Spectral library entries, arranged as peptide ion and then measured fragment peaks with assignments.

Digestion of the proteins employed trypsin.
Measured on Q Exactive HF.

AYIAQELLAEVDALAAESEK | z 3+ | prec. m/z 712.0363
1232.600 | 15.8% [y12]; 1161.562 | 13.0% [y11]; 1102.576 | 8.2% [b10]; 1032.520 | 26.5% [y10]; 973.536 | 12.6% [b9]; 935.469 | 6.5%; 933.452 | 69.0% [y9]; 902.499 | 19.5% [b8]; 818.424 | 36.0% [y8]; 789.414 | 30.0% [b7];
747.387 | 49.4% [y7]; 739.446 | 6.4%; 676.327 | 25.0% [b6]; 659.301 | 7.2% [b6-NH3]; 634.303 | 100.0% [y6]; 626.352 | 11.6%; 563.266 | 57.6% [y5]; 555.313 | 11.5%; 547.289 | 6.4% [b5]; 543.305 | 9.7%;
538.288 | 7.7%; 492.229 | 26.7% [y4]; 474.218 | 11.8% [y4-H2O]; 442.229 | 18.8% [int IAQE]; 419.230 | 10.9% [b4]; 415.181 | 11.0% [int AEVD]; 371.191 | 17.1% [int QEL]; 363.187 | 40.7% [y3]; 348.192 | 26.0% [b3]; 344.145 | 6.6% [int EVD];
329.145 | 13.9% [int AQE]; 326.135 | 11.3% [int EVD-H2O]; 314.169 | 6.5% [int LAE]; 313.186 | 6.5% [int IAQ]; 300.155 | 16.5% [int AEV]; 286.139 | 8.7% [int VDA]; 276.154 | 6.9% [y2]; 258.145 | 8.8% [y2-H2O]; 258.108 | 9.0% [int QE]; 256.165 | 7.9% [int ALA];
243.134 | 8.6% [int EL]; 235.108 | 58.8% [b2]; 227.175 | 12.6% [int LL]; 215.138 | 9.3% [int EL-CO]; 215.103 | 15.2% [int VD]; 207.113 | 56.2% [a2]; 201.122 | 11.3%; 201.087 | 34.4% [int AE]; 200.103 | 12.5% [int AQ]; 199.180 | 12.0% [int LL-CO];
187.071 | 6.8% [int DA]; 185.128 | 19.8% [int IA]; 183.113 | 7.5%; 175.119 | 11.9%; 173.092 | 9.6% [y3-H2O++]; 159.076 | 7.4% [int DA-CO]; 157.133 | 14.3% [int IA-CO]; 147.113 | 24.4% [y1]; 143.081 | 6.6% [int AA]; 136.076 | 43.8% [imm. Y];
130.086 | 10.0% [y1-NH3]; 129.102 | 16.2% [y1-H2O]; 120.081 | 27.7%; 102.055 | 25.4% [imm. E]
Certainty: 99%